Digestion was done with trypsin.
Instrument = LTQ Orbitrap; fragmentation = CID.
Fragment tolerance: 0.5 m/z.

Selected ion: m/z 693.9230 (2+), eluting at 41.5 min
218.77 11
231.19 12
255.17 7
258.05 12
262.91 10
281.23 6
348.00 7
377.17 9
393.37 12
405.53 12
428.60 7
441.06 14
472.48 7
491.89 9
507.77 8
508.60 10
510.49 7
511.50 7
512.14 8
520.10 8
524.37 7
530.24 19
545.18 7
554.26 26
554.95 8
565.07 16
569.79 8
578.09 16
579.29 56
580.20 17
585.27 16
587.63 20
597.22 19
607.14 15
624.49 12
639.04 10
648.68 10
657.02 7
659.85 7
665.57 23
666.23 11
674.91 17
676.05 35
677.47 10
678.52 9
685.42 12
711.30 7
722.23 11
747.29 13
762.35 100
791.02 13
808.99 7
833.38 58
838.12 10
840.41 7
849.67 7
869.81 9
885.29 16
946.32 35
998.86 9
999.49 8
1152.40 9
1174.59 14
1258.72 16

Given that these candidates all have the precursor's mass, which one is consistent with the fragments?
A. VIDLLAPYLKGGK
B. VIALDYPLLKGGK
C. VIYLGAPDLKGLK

Answer: A (VIDLLAPYLKGGK).

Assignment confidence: 99%
Annotation:
441.06: b4
530.24: y10 2+
554.26: b5
607.14: b6-H2O
722.23: b7
762.35: y7
833.38: y8
885.29: b8
946.32: y9
1174.59: y11